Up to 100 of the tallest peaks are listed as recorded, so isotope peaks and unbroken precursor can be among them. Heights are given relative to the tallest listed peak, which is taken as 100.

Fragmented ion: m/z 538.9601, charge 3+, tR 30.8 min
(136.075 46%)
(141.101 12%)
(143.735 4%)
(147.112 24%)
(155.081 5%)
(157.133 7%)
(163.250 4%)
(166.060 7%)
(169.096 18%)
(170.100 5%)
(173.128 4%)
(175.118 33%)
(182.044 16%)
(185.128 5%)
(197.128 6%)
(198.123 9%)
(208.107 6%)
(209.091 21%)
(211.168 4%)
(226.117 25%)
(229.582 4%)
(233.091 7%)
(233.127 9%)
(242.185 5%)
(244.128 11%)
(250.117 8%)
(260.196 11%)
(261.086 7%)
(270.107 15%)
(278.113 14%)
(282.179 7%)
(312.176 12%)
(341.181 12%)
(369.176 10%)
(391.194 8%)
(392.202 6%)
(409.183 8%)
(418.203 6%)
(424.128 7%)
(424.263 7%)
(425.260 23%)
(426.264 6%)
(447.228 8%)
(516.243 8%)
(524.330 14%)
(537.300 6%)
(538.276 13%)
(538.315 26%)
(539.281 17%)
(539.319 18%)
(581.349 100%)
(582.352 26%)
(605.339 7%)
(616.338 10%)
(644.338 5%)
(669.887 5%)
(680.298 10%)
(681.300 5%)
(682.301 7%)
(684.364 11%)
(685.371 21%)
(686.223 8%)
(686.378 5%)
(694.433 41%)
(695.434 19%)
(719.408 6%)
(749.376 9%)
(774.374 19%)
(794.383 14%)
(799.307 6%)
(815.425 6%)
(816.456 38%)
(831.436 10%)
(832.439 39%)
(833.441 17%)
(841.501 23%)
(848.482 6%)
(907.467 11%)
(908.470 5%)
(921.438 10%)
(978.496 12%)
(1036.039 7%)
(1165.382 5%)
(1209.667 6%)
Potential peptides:
- YNKPGDVFLGVIHR (0.99)
Mods: none
Formula: C75H115N21O19
Explained intensity: 40%
Species: Flavobacterium johnsoniae
Precursor neutral mass: 1613.858 Da
Residues the ladder does not order: Y1-N2, P4-V7
Matched peaks:
136.08,immonium Y
175.12,y_1
250.12,a_2
261.09,b_2-NH3
270.11,int(PGD)
278.11,b_2
312.18,y_2
369.18,int(PGDV)
425.26,y_3
426.26,y_3 M+1
516.24,int(PGDVF)
524.33,y_4
581.35,y_5
582.35,y_5 M+1
605.34,y_11^2
694.43,y_6
695.43,y_6 M+1
774.37,b_7
841.50,y_7
921.44,b_8
1209.67,y_11

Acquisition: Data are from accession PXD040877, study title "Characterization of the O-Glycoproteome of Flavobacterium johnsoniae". The sample is from Flavobacterium johnsoniae UW101. The sample: strain: UW101; material: soluble fraction; extract: SDS-PAGE gel bands, trypsin digest. Proteins were subjected to digestion with trypsin. Acquired on Orbitrap Fusion Lumos.